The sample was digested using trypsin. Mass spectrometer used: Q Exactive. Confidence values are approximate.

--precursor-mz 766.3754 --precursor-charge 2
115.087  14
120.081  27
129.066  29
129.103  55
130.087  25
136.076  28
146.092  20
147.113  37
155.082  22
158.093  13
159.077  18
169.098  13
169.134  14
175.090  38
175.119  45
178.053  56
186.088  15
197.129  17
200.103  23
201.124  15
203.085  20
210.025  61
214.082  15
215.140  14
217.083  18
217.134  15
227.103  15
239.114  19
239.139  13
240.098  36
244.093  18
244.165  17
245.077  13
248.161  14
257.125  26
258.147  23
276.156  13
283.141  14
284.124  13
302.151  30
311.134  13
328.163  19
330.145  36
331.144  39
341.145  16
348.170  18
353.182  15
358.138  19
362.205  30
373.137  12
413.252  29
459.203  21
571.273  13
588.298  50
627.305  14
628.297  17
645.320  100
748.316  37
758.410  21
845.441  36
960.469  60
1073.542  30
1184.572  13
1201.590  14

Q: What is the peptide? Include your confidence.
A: MAQQIDSLGPENTK (confident, 99%)

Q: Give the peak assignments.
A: y1 = 147.113; y2 = 248.161; y3 = 362.205; y5 = 588.298; y6 = 645.320; y7 = 758.410; y8 = 845.441; y9 = 960.469; y10 = 1073.542; y11 = 1201.590; b2 = 203.085; b3 = 331.144; b4 = 459.203; y1-18 = 129.103; y1-17 = 130.087; y5-17 = 571.273; y6-18 = 627.305; y6-17 = 628.297; y11-17 = 1184.572; a2 = 175.090; internal SLG = 258.147; internal GPE = 284.124; internal AQQ = 328.163; internal PEN = 341.145

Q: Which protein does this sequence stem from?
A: Polyribonucleotide nucleotidyltransferase (pnp, A0QVQ5), residues 393 to 406.

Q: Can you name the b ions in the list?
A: b2, b3 and b4.

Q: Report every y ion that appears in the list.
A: y1, y2, y3, y5, y6, y7, y8, y9, y10 and y11.